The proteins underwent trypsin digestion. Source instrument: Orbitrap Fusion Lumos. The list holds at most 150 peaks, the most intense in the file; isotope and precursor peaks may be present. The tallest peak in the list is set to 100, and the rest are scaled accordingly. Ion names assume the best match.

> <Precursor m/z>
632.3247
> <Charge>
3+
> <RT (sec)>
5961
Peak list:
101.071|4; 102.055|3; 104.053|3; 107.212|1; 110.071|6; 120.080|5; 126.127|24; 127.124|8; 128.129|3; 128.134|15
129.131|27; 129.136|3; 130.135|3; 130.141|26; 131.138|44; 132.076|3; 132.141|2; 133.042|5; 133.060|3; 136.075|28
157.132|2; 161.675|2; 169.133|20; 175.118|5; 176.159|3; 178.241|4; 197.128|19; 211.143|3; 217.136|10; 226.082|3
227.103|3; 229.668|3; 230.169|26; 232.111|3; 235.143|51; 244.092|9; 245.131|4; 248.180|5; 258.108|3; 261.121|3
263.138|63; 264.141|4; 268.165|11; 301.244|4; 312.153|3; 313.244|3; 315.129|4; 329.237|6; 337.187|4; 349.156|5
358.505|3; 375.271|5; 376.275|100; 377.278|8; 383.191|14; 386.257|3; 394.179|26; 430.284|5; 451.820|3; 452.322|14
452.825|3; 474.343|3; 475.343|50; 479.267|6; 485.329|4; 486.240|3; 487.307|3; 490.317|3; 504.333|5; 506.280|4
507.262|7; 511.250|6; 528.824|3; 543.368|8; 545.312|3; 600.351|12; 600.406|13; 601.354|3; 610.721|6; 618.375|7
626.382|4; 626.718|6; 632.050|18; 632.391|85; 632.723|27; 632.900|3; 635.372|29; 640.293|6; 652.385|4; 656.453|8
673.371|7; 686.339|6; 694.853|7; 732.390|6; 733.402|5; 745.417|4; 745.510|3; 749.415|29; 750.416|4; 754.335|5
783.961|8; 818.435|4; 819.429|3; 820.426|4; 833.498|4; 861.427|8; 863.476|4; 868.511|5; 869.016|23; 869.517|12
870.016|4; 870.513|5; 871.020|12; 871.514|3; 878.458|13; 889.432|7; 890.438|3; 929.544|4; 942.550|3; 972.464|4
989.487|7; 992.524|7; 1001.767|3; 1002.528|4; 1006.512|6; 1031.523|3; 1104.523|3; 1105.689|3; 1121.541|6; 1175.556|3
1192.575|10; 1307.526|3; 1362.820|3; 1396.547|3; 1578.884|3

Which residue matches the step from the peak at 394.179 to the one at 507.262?
The residue mass of leucine or isoleucine (L/I) is 113.084, which matches the gap of 113.083.

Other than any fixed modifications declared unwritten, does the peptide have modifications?
Yes, it has carbamidomethylation on C12 and a TMT 6/10/11-plex tag on K14.

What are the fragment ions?
376.275 -> y1 +K[TMT6plex]; 475.343 -> y2 +V; 635.372 -> y3 +C[Carbamidomethyl]; 749.415 -> y4 +N; 878.458 -> y5 +E; 1006.512 -> y6 +Q; 1121.541 -> y7 +D; 1192.575 -> y8 +A; 694.853 -> y10^2 +PV; 263.138 -> b2 +YV; 394.179 -> b3 +M; 507.262 -> b4 +L; 732.390 -> y4-NH3; 861.427 -> y5-NH3; 989.487 -> y6-NH3; 1104.523 -> y7-NH3; 1175.556 -> y8-NH3; 686.339 -> y10-NH3^2; 245.131 -> b2-H2O; 235.143 -> a2; 479.267 -> a4; 169.133 -> internal PV-CO; 197.128 -> internal PV; 211.143 -> internal LP; 244.092 -> internal DQ; 258.108 -> internal QE; 268.165 -> internal PVA; 315.129 -> internal ADQ; 383.191 -> internal PVAD; 511.250 -> internal PVADQ; 640.293 -> internal PVADQE; 101.071 -> Imm-Q; 102.055 -> Imm-E; 104.053 -> Imm-M; 133.042 -> Imm-C(cam); 136.075 -> Imm-Y; 230.169 -> cleaved tag; 126.127 -> reporter ion; 127.124 -> reporter ion; 128.129 -> reporter ion; 128.134 -> reporter ion; 129.131 -> reporter ion; 129.136 -> reporter ion; 130.135 -> reporter ion; 130.141 -> reporter ion; 131.138 -> reporter ion; 132.141 -> reporter ion iso1; 264.141 -> b2 iso1; 377.278 -> y1 iso1; 750.416 -> y4 iso1

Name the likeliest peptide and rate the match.
YVMLPVADQENC[Carbamidomethyl]VK[TMT6plex]
Match probability: 0.99
Other contenders: none

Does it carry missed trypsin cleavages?
No site was missed.

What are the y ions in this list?
y1, y2, y3, y4, y5, y6, y7, y8 and y10.

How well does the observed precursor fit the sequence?
Calc. m/z 632.3250, error -0.5 ppm.